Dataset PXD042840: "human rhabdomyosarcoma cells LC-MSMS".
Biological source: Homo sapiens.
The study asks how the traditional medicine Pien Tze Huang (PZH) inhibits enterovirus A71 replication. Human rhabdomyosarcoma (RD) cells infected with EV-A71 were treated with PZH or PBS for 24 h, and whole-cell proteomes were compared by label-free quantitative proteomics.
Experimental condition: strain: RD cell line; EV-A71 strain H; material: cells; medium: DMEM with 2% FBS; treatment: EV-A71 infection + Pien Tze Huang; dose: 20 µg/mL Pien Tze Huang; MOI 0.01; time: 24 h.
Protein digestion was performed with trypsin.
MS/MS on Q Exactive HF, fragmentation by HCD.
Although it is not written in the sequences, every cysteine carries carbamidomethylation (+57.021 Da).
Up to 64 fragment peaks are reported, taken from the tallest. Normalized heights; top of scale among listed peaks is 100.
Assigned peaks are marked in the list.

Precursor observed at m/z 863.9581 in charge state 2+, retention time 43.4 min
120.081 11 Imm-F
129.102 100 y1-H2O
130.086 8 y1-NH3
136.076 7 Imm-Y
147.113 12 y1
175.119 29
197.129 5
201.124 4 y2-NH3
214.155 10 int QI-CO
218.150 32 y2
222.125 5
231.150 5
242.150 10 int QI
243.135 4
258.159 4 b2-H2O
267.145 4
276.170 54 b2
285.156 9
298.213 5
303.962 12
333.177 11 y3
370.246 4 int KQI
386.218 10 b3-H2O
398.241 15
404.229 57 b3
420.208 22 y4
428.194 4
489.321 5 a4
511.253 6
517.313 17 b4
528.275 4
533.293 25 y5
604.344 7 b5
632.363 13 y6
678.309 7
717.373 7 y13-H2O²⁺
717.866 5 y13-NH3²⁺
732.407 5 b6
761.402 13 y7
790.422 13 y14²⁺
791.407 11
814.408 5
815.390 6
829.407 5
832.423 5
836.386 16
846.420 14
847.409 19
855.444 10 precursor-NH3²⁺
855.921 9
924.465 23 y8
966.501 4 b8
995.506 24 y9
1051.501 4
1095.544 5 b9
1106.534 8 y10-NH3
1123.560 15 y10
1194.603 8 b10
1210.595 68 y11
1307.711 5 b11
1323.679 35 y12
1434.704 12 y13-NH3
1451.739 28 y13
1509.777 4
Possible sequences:
* FKQISQAYEVLSDAK, probability 99%
Modifications: none; Molecular formula: C78H123N19O25; Precursor mass error: +4.6 ppm; Intensity explained: 77%; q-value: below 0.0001; Source protein: DnaJ homolog subfamily A member 1 (DNAJA1, P31689); Protein's organism: Homo sapiens; Precursor neutral mass: 1725.902 Da